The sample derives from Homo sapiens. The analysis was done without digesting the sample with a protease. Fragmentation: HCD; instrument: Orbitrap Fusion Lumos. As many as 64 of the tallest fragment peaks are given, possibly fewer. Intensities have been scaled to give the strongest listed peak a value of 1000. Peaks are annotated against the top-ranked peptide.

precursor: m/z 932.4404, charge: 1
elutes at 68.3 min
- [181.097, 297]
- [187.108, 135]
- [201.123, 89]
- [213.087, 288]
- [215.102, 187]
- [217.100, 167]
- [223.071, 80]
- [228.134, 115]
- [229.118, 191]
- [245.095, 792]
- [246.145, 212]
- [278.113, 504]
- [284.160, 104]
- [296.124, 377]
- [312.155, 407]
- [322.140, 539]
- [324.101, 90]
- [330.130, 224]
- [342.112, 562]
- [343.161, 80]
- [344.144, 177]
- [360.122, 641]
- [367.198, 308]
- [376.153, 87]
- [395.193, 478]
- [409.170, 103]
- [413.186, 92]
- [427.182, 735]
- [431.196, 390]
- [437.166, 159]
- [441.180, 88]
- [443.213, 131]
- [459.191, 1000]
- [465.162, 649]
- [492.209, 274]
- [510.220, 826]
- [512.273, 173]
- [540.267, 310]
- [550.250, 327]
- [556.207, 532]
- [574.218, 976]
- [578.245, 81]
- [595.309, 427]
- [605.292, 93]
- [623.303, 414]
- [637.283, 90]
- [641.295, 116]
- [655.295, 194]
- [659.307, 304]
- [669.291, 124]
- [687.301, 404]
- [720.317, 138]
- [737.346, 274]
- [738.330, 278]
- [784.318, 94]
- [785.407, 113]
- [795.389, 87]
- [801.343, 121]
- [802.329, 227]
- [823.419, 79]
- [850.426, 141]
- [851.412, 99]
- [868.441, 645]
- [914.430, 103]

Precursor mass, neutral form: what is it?
That works out to 931.433 Da: (m/z − 1.00728) × 1.

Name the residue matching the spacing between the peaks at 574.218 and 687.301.
A residue mass of 113.084, that of leucine or isoleucine (L/I), matches the observed gap of 113.083.

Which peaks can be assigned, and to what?
246.145 is y2; 785.407 is y7; 245.095 is b2; 360.122 is b3; 459.191 is b4; 574.218 is b5; 687.301 is b6; 801.343 is b7; 228.134 is y2-H2O; 181.097 is b2-CH4SO; 296.124 is b3-CH4SO; 395.193 is b4-CH4SO; 441.180 is b4-H2O; 510.220 is b5-CH4SO; 556.207 is b5-H2O; 623.303 is b6-CH4SO; 669.291 is b6-H2O; 737.346 is b7-CH4SO; 784.318 is b7-NH3; 217.100 is a2; 431.196 is a4; 659.307 is a6; 868.441 is parent-CH4SO; 914.430 is parent-H2O; 312.155 is PDV internal; 330.130 is DVD internal; 343.161 is DLN internal; 427.182 is PDVD internal; 443.213 is DVDL internal; 540.267 is PDVDL internal

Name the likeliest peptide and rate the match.
M[+15.9949]PDVDLNL
Confidence: confident, 99%

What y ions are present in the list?
y2 and y7.

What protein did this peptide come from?
Neuroblast differentiation-associated protein AHNAK (AHNAK, Q09666), residues 1325 to 1332.